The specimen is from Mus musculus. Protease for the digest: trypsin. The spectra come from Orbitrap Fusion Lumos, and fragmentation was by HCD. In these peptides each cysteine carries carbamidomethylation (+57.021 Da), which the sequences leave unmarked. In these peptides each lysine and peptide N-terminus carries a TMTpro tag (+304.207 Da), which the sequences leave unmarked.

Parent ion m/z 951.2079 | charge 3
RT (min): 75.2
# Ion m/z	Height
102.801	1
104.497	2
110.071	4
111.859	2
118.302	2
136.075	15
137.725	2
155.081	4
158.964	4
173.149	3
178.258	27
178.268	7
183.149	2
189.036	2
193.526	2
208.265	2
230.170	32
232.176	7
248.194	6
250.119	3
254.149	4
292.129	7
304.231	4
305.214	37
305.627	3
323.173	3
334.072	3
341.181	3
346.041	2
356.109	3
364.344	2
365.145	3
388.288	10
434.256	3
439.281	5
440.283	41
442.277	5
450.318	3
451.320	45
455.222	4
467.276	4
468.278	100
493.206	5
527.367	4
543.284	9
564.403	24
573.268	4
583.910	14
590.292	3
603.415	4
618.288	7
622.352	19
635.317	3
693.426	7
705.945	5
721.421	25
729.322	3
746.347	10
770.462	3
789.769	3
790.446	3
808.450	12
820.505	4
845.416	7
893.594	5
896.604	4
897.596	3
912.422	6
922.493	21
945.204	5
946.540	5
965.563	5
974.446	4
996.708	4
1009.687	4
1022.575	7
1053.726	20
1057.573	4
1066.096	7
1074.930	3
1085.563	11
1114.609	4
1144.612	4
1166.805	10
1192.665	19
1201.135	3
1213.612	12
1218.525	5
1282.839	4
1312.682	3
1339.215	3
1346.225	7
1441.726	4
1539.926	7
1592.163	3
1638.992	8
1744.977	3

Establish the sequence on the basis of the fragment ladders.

In neutral form, the 3+ precursor at m/z 951.2079 has a mass of 2850.602 Da.

y series, read from the C-terminus, beginning at water plus a proton (19.018):
y1 451.320: +432.302 = K(+304.21)
y2 564.403: +113.083 = L/I
y3 996.708: +432.305 = K(+304.21)
y4 1053.726: +57.018 = G
y5 1166.805: +113.079 = L/I
y? 1539.926: +373.121 = a gap, not read here
y? 1638.992: +99.066 = V
Whole peptide (MH+) minus the last y ion: 1212.62 = a gap, not read here

b ions, from the N-terminus, starting at a proton (1.007):
b1 468.278: +467.271 = Y with the terminal +304.21
b3 622.352: +154.074 = perhaps G + P (order unknown)
b4 721.421: +99.069 = V
b5 808.450: +87.029 = S
b6 922.493: +114.043 = N
b7 1085.563: +163.070 = Y
b8 1213.612: +128.049 = Q
b9 1312.682: +99.070 = V
b10 1441.726: +129.044 = E

From b 1441.726, y 1166.805 and the neutral mass: 244.09 = perhaps D + E, or M(+15.99) + P (order unknown)

Reading, N- to C-terminus: Y[154.074 Da]VSNYQVE[244.09 Da]LGKLK (unresolved stretches are given as masses). Leu and Ile weigh the same, so both are written L.

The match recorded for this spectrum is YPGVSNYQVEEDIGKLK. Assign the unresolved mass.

PG accounts for the 154.074 gap (calc. 154.074).
ED accounts for the 244.09 gap (calc. 244.070).
Total: 2850.595 Da calculated, 2850.602 Da from the precursor.

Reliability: 0.99
Ions assigned:
y1+	451.320
y2+	564.403
y3+	996.708
y4+	1053.726
y4++	527.367
y5+	1166.805
y5++	583.910
y7++	705.945
y8+	1539.926
y8++	770.462
y9+	1638.992
y11++	965.563
y12++	1022.575
y13++	1066.096
y16++	1192.665
b1+	468.278
b3+	622.352
b4+	721.421
b5+	808.450
b6+	922.493
b7+	1085.563
b8+	1213.612
b9+	1312.682
b10+	1441.726
b15++	1144.612
b16++	1201.135
y13-NH3++	1057.573
b5-H2O+	790.446
a1+	440.283
a4+	693.426
precursor-H2O+++	945.204
internal PG	155.081
internal PGV	254.149
internal YQ	292.129
internal PGVS	341.181
internal SNY	365.145
internal PGVSN	455.222
internal SNYQ	493.206
internal IGK	603.415
internal PGVSNY	618.288
immonium Y	136.075
tag ion	305.214